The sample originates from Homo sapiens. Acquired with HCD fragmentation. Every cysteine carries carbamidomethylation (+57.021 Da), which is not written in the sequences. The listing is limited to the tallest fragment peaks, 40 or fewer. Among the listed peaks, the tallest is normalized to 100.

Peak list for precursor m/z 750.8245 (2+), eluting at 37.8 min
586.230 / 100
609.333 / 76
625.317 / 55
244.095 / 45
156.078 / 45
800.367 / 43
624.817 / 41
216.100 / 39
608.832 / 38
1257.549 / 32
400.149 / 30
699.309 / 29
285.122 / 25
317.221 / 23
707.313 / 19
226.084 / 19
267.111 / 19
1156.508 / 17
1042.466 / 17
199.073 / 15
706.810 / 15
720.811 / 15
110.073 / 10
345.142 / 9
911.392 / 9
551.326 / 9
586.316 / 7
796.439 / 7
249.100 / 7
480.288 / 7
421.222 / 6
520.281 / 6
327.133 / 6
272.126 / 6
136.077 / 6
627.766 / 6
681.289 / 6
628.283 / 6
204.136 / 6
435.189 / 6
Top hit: NETNNQTIWDEH
Confidence: secure
Other contenders: none
PTMs: none; Theoretical neutral mass: 1499.6277 Da; Mass error: +4.5 ppm; Intensity explained: 56%; Cleavages seen: 9 of 11; Protein match: Tektin-2 (TEKT2, Q9UIF3); Location: 47-58; Taxon: Homo sapiens; Neutral mass: 1499.634 Da
Annotated peaks:
586.230 / 100 <y4>
609.333 / 76 <unassigned>
625.317 / 55 <unassigned>
244.095 / 45 <b2>
156.078 / 45 <y1>
800.367 / 43 <y6>
624.817 / 41 <unassigned>
216.100 / 39 <a2>
608.832 / 38 <unassigned>
1257.549 / 32 <y10>
400.149 / 30 <y3>
699.309 / 29 <y5>
285.122 / 25 <y2>
317.221 / 23 <unassigned>
707.313 / 19 <unassigned>
226.084 / 19 <b2-18>
267.111 / 19 <y2-18>
1156.508 / 17 <y9>
1042.466 / 17 <y8>
199.073 / 15 <unassigned>
706.810 / 15 <unassigned>
720.811 / 15 <unassigned>
110.073 / 10 <Imm-H>
345.142 / 9 <b3>
911.392 / 9 <y7-17>
551.326 / 9 <unassigned>
586.316 / 7 <unassigned>
796.439 / 7 <unassigned>
249.100 / 7 <unassigned>
480.288 / 7 <unassigned>
421.222 / 6 <unassigned>
520.281 / 6 <unassigned>
327.133 / 6 <b3-18>
272.126 / 6 <unassigned>
136.077 / 6 <unassigned>
627.766 / 6 <unassigned>
681.289 / 6 <unassigned>
628.283 / 6 <unassigned>
204.136 / 6 <unassigned>
435.189 / 6 <unassigned>